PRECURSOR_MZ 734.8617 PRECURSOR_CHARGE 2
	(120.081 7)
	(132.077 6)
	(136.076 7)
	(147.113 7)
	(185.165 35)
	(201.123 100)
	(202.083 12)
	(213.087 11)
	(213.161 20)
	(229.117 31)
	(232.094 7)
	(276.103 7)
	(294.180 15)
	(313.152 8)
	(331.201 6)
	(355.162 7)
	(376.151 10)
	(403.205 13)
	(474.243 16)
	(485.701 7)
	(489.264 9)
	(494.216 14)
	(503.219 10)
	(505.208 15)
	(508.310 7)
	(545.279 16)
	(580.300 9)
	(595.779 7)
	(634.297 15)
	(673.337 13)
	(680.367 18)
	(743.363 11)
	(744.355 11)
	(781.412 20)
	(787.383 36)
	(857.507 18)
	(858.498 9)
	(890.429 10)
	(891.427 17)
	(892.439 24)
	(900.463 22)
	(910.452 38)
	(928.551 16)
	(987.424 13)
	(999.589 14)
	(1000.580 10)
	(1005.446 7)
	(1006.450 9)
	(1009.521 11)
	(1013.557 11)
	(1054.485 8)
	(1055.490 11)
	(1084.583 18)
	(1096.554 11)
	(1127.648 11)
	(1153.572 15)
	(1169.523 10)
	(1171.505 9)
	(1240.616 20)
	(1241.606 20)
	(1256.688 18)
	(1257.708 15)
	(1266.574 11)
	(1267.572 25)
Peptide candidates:
  DISGSVETGDTIFK	99%
Modified residues: none
Elemental formula: C63H101N15O25
Precursor error: -0.3 ppm
Intensity explained: 35%
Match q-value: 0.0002
Residues the ladder does not order: D1-I2, G9-D10, T11-I12
Ion assignments: {"201.12": "a2", "910.45": "y8", "229.12": "b2", "892.44": "y8-H2O", "781.41": "y7", "1240.62": "y12", "680.37": "y6", "294.18": "y2", "1153.57": "y11", "1009.52": "y9", "1096.55": "y10", "147.11": "y1", "508.31": "y4", "120.08": "Imm-F", "355.16": "b4-H2O", "232.09": "int SGS"}
Likely also present: M[Oxidation]QQTPTTNSIALLNQAAGGNR/3 at m/z 734.70, with b2 276.10, y4 403.21, y5 474.24, b4 505.21, y6 545.28, y7 673.34, y8 787.38, y9 900.46, y11 1084.58

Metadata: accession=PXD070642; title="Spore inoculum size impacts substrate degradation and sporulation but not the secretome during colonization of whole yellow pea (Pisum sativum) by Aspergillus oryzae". Species listed for the study: Lathyrus oleraceus and Aspergillus oryzae RIB40. The sample: material: aqueous extract of colonized pea; time: 7 days; medium: whole yellow pea (solid-state fermentation). enzyme=trypsin. MS instrument: Orbitrap Exploris 480.